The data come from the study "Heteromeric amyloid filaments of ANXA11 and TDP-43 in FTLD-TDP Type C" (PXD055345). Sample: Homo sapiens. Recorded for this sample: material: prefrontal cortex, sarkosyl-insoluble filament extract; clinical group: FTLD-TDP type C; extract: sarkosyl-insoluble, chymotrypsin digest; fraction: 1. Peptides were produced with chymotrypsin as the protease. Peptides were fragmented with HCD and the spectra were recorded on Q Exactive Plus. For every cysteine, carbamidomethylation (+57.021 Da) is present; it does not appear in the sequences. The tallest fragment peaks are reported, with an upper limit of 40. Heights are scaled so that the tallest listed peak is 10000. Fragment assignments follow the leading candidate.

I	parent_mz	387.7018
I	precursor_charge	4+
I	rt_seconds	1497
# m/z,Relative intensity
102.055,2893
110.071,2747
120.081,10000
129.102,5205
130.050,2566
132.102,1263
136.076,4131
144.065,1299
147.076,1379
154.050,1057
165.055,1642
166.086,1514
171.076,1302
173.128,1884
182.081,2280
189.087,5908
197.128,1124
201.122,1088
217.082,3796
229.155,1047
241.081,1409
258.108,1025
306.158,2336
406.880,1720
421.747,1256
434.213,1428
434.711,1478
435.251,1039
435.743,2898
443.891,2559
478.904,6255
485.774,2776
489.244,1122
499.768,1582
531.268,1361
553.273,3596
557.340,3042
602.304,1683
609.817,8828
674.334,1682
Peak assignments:
* 102.06 = E immonium
* 173.13 = a2
* 201.12 = b2
* 306.16 = y2
* 406.88 = y9^3
* 478.90 = y11^3
* 489.24 = y7^2
* 553.27 = y8^2
* 609.82 = y9^2
* 674.33 = y10^2
Best match: LSELQRKEEEMR, probability 99%
Monoisotopic mass: 1546.7773 Da
Intensity explained: 30%
Species: Homo sapiens